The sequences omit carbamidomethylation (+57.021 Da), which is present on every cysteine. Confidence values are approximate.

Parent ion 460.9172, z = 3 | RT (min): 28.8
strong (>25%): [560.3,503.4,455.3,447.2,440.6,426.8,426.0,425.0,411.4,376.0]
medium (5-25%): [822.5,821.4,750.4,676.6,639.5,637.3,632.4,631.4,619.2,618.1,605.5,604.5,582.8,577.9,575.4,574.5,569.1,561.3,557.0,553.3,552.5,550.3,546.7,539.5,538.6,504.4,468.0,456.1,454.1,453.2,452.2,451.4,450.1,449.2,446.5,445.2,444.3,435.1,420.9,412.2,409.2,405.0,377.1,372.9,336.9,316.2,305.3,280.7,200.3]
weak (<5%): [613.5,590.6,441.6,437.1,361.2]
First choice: YGETSVLAIAAASK
Estimated probability: 99%
Close rivals: none found
Mass error: +0.1 ppm
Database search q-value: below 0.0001
Source protein: Polyribonucleotide nucleotidyltransferase (pnp, A0AAC9QWQ6)
Location: 32-45
Organism: Eubacterium limosum
Observed mass: 1379.730 Da
Stretches of unproven order: Y1-V6, S13-K14
Peaks accounted for: 305.3: y3+ | 447.2: y5+ | 560.3: y6+ | 280.7: y6++ | 631.4: y7+ | 316.2: y7++ | 372.9: y8++ | 637.3: b6+ | 750.4: b7+ | 376.0: b7++ | 821.4: b8+ | 411.4: b8++ | 468.0: b9++ | 503.4: b10++ | 574.5: b12++ | 455.3: precursor-H2O+++ | 561.3: y6+ 13C | 632.4: y7+ 13C | 822.5: b8+ 13C

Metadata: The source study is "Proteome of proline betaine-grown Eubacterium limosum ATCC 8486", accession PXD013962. The biological material was derived from Eubacterium limosum. Proteins were subjected to digestion with trypsin. Run on Orbitrap Fusion. The fragment scans are low resolution (about ±0.5 m/z).